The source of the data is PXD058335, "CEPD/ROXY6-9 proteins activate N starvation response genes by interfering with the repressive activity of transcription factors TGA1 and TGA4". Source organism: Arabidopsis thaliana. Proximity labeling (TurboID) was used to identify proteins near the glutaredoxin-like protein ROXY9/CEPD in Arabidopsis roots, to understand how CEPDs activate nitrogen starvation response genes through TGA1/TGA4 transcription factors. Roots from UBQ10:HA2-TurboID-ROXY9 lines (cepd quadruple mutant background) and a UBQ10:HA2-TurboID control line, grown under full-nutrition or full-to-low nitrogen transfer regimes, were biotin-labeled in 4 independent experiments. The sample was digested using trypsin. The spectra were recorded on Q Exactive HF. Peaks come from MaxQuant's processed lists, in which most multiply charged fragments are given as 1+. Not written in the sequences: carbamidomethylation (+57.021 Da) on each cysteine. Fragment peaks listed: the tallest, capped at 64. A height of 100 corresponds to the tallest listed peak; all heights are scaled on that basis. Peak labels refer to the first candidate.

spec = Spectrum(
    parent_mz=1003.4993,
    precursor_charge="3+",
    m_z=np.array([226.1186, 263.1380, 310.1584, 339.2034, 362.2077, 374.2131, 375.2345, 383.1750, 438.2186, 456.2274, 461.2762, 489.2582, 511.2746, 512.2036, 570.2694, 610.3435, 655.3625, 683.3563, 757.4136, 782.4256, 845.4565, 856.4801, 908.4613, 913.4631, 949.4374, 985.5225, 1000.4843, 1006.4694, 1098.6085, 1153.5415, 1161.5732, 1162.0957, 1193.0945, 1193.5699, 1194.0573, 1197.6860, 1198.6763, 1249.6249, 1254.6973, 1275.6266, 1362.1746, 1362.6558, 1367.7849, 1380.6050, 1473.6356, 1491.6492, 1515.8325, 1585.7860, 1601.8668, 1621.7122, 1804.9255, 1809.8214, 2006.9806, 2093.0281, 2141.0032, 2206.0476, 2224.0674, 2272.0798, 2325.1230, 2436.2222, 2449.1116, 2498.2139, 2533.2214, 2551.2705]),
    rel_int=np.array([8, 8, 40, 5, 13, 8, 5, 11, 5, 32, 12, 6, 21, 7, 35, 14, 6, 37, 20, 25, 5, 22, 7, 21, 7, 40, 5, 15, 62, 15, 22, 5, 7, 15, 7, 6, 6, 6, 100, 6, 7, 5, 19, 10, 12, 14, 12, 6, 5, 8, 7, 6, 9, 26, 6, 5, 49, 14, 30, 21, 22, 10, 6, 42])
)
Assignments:
ion	m/z
y9	1161.5732
y17	2141.0032
y18	2272.0798
y19^2	1193.0945
y20	2498.2139
y20^2	1249.6249
y22^2	1362.1746
y22^3	908.4613
Interpretation: IATPQIIMNYAFLLEENKYFEDAFK (confidence 90%)
Mods: none
Monoisotopic mass: 3007.5041 Da
Share of listed intensity explained: 7%
Bond coverage: 6 of 24
Neutral mass: 3007.476 Da